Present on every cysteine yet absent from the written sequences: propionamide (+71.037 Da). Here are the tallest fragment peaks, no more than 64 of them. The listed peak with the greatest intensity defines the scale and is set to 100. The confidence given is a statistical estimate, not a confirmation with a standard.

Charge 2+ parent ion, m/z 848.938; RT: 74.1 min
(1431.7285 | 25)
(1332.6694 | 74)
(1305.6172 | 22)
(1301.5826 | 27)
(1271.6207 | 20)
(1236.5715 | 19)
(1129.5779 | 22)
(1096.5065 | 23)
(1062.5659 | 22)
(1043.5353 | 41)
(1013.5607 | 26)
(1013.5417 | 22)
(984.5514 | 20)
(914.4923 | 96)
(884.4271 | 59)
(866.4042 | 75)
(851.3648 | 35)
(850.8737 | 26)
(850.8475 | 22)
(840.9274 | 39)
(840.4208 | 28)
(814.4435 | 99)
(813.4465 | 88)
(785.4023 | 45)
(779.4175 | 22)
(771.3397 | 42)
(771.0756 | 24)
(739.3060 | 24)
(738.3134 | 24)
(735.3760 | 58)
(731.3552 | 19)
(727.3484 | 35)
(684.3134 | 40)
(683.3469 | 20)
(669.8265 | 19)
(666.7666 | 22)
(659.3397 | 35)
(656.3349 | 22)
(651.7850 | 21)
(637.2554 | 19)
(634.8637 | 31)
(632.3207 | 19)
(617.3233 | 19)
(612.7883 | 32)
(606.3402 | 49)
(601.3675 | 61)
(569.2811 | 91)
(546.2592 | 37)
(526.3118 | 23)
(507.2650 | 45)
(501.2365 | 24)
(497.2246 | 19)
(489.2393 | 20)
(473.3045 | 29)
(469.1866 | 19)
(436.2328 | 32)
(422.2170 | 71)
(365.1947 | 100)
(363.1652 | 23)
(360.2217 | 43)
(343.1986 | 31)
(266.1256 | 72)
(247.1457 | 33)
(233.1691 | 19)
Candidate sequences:
1) AGHVGFDSLPDQLVNK (confidence 0.99)
Calculated mass: 1695.8580 Da
Share of listed intensity explained: 44%
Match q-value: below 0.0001
Protein match: Septin-6 (SEPTIN6, Q14141)
Location: 20-35
Observed mass: 1695.861 Da
Residues whose order the peaks leave open: A1-H3, P10-D11, V14-K16
Ion assignments:
(1431.7285 | 25) (y13)
(1332.6694 | 74) (y12)
(1305.6172 | 22) (?)
(1301.5826 | 27) (?)
(1271.6207 | 20) (?)
(1236.5715 | 19) (?)
(1129.5779 | 22) (?)
(1096.5065 | 23) (b11)
(1062.5659 | 22) (?)
(1043.5353 | 41) (?)
(1013.5607 | 26) (y9)
(1013.5417 | 22) (?)
(984.5514 | 20) (?)
(914.4923 | 96) (?)
(884.4271 | 59) (b9)
(866.4042 | 75) (b9-H2O)
(851.3648 | 35) (?)
(850.8737 | 26) (?)
(850.8475 | 22) (?)
(840.9274 | 39) (p-NH3++ M+1)
(840.4208 | 28) (p-NH3++)
(814.4435 | 99) (?)
(813.4465 | 88) (y7)
(785.4023 | 45) (?)
(779.4175 | 22) (?)
(771.3397 | 42) (b8)
(771.0756 | 24) (?)
(739.3060 | 24) (?)
(738.3134 | 24) (?)
(735.3760 | 58) (?)
(731.3552 | 19) (?)
(727.3484 | 35) (?)
(684.3134 | 40) (b7)
(683.3469 | 20) (?)
(669.8265 | 19) (?)
(666.7666 | 22) (?)
(659.3397 | 35) (?)
(656.3349 | 22) (?)
(651.7850 | 21) (?)
(637.2554 | 19) (?)
(634.8637 | 31) (?)
(632.3207 | 19) (?)
(617.3233 | 19) (?)
(612.7883 | 32) (b12++)
(606.3402 | 49) (?)
(601.3675 | 61) (y5)
(569.2811 | 91) (b6)
(546.2592 | 37) (?)
(526.3118 | 23) (?)
(507.2650 | 45) (?)
(501.2365 | 24) (?)
(497.2246 | 19) (?)
(489.2393 | 20) (?)
(473.3045 | 29) (y4)
(469.1866 | 19) (?)
(436.2328 | 32) (?)
(422.2170 | 71) (b5)
(365.1947 | 100) (b4)
(363.1652 | 23) (?)
(360.2217 | 43) (y3)
(343.1986 | 31) (y3-NH3)
(266.1256 | 72) (b3)
(247.1457 | 33) (?)
(233.1691 | 19) (?)

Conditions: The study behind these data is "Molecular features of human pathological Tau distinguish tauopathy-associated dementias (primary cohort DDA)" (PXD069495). Source organism: Homo sapiens. Recorded for this sample: material: cerebral cortex; clinical group: chronic traumatic encephalopathy; extract: sarkosyl-insoluble fraction. The digestion used trypsin. The mass spectrometer used for acquisition was timsTOF Pro.